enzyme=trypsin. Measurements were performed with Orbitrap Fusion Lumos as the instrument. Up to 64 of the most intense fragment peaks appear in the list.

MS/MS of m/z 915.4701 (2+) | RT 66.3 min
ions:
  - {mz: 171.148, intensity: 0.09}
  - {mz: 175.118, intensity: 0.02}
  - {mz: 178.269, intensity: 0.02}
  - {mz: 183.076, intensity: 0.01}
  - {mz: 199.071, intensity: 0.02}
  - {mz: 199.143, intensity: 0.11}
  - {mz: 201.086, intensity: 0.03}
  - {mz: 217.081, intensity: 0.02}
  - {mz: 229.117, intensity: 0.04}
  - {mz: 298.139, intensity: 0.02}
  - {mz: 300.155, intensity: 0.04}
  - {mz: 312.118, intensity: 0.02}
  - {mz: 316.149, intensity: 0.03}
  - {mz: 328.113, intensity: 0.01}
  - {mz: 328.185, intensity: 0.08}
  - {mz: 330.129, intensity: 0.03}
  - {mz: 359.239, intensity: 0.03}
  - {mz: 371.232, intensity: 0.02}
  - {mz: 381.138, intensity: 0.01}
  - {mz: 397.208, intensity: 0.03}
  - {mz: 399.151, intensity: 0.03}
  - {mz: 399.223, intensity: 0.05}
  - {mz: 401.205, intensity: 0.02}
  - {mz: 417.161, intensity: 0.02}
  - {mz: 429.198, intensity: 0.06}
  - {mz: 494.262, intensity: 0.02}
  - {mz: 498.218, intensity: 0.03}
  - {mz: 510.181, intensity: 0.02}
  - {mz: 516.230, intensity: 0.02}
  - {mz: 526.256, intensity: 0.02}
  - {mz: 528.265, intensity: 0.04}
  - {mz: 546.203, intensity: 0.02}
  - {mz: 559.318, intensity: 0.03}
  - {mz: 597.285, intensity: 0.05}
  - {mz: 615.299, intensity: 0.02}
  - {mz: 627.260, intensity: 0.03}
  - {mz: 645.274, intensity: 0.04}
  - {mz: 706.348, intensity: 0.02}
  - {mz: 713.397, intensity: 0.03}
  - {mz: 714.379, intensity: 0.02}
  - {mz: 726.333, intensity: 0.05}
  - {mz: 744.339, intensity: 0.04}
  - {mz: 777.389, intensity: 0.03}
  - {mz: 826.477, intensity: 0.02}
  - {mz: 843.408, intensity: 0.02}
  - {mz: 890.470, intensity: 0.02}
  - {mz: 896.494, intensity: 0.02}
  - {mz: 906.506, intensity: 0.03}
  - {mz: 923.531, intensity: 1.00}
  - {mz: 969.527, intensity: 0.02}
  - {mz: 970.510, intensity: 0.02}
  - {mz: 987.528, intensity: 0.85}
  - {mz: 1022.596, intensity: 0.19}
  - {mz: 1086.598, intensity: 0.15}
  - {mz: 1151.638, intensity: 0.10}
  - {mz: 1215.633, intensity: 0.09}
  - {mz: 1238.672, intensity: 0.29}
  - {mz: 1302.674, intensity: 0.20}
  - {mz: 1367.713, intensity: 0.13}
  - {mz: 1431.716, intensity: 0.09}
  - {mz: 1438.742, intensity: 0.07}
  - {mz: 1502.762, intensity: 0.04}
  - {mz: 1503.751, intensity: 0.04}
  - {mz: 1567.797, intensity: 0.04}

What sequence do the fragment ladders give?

The neutral mass calculated from the precursor m/z 915.4701 and charge 2+ is 1828.926 Da.

The y-ion series, read from the C-terminus, with a start of 19.018 (water plus a proton):
y1 175.118: +156.100 = R
y3 359.239: +184.121 = a gap (could be A + L/I, in either order)
y5 559.318: +200.079 = a gap (could be A + E, in either order)
y6 706.348: +147.030 = M(+15.99)
y7 777.389: +71.041 = A
y8 890.470: +113.081 = L/I
y9 987.528: +97.058 = P
y10 1086.598: +99.070 = V
y11 1215.633: +129.035 = E
y12 1302.674: +87.041 = S
y13 1431.716: +129.042 = E
y14 1502.762: +71.046 = A
Beyond the last y ion, up to the whole peptide (MH+): 327.17 = an unread stretch

b series, read from the N-terminus, starting from a proton (1.007):
b2 199.143: +198.136 = perhaps V + V
b3 328.185: +129.042 = E
b4 399.223: +71.038 = A
b5 528.265: +129.042 = E
b6 615.299: +87.034 = S
b7 744.339: +129.040 = E
b8 843.408: +99.069 = V

These steps get as far as {198.136}EAESEVPLAM[Oxidation]{200.079}{184.121}R, leaving the gaps open. L stands for leucine or isoleucine, which have the same mass.

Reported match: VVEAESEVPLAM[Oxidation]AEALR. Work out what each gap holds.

VV weighs 198.137, for the gap of 198.136.
AE weighs 200.080, for the gap of 200.079.
AL weighs 184.121, for the gap of 184.121.
Its calculated mass is 1828.924 Da, and the precursor gives 1828.926.

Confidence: near certain, 99%
Identified fragments: 171.148 = a2; 175.118 = y1; 183.076 = int. EA-H2O; 199.071 = int. ES-H2O; 199.143 = b2; 201.086 = int. EA; 217.081 = int. ES; 229.117 = int. VE; 298.139 = int. SEV-H2O; 300.155 = int. VEA; 312.118 = int. EAE-H2O; 316.149 = int. SEV; 328.185 = b3; 330.129 = int. EAE; 359.239 = y3; 399.223 = b4; 417.161 = int. EAES; 429.198 = int. VEAE; 494.262 = y9++; 528.265 = b5; 559.318 = y5; 597.285 = b6-H2O; 615.299 = b6; 706.348 = y6; 713.397 = y7-CH4SO; 726.333 = b7-H2O; 744.339 = b7; 777.389 = y7; 826.477 = y8-CH4SO; 843.408 = b8; 890.470 = y8; 923.531 = y9-CH4SO; 969.527 = y9-H2O; 970.510 = y9-NH3; 987.528 = y9; 1022.596 = y10-CH4SO; 1086.598 = y10; 1151.638 = y11-CH4SO; 1215.633 = y11; 1238.672 = y12-CH4SO; 1302.674 = y12; 1367.713 = y13-CH4SO; 1431.716 = y13; 1438.742 = y14-CH4SO; 1502.762 = y14; 1567.797 = y15-CH4SO